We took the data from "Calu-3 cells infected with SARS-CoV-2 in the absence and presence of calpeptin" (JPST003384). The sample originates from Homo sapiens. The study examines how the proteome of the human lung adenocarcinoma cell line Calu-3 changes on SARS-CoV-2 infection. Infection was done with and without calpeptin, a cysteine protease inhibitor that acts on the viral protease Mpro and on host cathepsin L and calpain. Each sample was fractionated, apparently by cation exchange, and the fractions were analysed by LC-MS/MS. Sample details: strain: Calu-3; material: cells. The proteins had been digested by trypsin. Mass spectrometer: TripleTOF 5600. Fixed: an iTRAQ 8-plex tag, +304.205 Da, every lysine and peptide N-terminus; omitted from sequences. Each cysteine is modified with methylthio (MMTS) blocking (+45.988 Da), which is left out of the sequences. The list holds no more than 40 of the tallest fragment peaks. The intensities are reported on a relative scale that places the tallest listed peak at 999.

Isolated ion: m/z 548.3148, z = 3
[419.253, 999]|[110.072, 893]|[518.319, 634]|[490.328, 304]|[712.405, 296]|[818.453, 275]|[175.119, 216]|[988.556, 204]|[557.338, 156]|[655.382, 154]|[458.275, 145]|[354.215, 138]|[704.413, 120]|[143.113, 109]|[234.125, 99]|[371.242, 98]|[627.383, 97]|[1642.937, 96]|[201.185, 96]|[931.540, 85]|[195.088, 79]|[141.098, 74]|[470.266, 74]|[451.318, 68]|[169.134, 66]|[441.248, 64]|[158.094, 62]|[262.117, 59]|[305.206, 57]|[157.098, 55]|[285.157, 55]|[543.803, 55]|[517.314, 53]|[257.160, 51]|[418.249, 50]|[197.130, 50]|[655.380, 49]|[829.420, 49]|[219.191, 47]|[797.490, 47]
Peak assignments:
m/z 110.072: Imm-H
m/z 158.094: y1-NH3
m/z 169.134: PV-CO internal
m/z 175.119: y1
m/z 195.088: HG internal
m/z 197.130: PV internal
m/z 234.125: NF-CO internal
m/z 257.160: y2-NH3
m/z 262.117: NF internal
m/z 285.157: GIN internal
m/z 354.215: y3-NH3
m/z 371.242: y3
m/z 419.253: b1
m/z 441.248: y4-NH3
m/z 458.275: y4
m/z 470.266: b6 2+
m/z 490.328: a2
m/z 518.319: b2
m/z 543.803: b7 2+
m/z 557.338: y5
m/z 627.383: a3
m/z 655.382: b3
m/z 704.413: y6
m/z 712.405: b4
m/z 818.453: y7
m/z 931.540: y8
m/z 988.556: y9
m/z 1642.937: prec
ID: NVHGINFVSPVR - 99%
Mods: only the fixed ones
Molecular formula: C67[13C]7H119N22[15N]O19
Calculated mass: 1641.9258 Da
Protein's organism: Homo sapiens
Neutral mass: 1641.923 Da